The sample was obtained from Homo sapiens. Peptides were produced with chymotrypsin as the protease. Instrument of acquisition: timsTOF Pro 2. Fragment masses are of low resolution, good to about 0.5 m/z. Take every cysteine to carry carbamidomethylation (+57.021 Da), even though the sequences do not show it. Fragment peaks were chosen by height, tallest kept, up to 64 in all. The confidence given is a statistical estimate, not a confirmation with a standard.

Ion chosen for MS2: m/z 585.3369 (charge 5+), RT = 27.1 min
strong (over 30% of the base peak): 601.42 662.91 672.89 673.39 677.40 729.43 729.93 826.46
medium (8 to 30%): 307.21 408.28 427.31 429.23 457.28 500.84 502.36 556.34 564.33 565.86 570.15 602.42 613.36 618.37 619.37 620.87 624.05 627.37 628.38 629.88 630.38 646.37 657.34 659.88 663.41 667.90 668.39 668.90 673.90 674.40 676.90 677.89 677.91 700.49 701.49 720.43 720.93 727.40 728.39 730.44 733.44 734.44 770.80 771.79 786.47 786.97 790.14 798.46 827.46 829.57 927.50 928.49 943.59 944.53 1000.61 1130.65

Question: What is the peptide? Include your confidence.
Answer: ATRQVGNVTKPTVIISQEGDKVVIRTL (prob. 0.99)

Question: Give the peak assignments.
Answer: 502.36 = y4, 601.42 = y5, 700.49 = y6, 943.59 = y8, 1000.61 = y9, 500.84 = y9^2+, 672.89 = y12^2+, 729.43 = y13^2+, 457.28 = b4, 556.34 = b5, 613.36 = b6, 307.21 = b6^2+, 727.40 = b7, 826.46 = b8, 927.50 = b9, 627.37 = b12^2+, 676.90 = b13^2+, 733.44 = b14^2+, 429.23 = a4, 798.46 = a8, 790.14 = b15^2+ or y22^3+, 602.42 = y5 13C, 827.46 = b8 13C, 944.53 = y8 13C

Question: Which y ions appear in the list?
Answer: y4, y5, y6, y8, y9, y12 and y13.

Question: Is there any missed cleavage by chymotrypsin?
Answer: No missed sites.

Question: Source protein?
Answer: Fatty acid-binding protein, brain (FABP7, O15540), residues 29 to 55.

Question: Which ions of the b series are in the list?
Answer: b4, b5, b6, b7, b8, b9, b12, b13 and b14.